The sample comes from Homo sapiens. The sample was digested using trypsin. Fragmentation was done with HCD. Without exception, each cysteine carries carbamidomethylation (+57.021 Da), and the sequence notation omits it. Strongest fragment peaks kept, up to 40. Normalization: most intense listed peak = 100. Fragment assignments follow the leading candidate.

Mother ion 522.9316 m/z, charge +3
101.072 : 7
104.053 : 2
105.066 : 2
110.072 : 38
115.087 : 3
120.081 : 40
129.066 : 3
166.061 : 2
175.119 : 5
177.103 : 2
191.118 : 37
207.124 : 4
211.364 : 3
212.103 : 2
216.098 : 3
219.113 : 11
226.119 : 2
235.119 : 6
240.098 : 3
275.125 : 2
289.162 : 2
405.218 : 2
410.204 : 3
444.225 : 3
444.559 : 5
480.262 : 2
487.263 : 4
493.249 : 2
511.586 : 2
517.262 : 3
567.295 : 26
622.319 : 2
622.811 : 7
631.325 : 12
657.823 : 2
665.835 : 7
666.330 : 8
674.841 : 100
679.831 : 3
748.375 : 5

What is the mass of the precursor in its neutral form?
1565.773 Da, found by subtracting 1.00728 from the m/z and multiplying the difference by 3.

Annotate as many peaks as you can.
immonium Q 101.072, immonium H 110.072, immonium F 120.081, y1 175.119, a2 191.118, internal-SQ 216.098, b2 219.113, y7²⁺ 480.262, y9²⁺ 567.295, y10-H2O²⁺ 622.319, y10-NH3²⁺ 622.811, y10²⁺ 631.325, y11-H2O²⁺ 665.835, y11²⁺ 674.841, y12²⁺ 748.375

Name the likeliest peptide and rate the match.
AFSQSSYLSQHRR, confident

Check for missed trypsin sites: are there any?
The peptide has 1, after R12.

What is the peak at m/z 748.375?
m/z 748.375 is y12²⁺: the last 12 residues (FSQSSYLSQHRR), charge 2+.

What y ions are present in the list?
y1, y7, y9, y10, y11 and y12.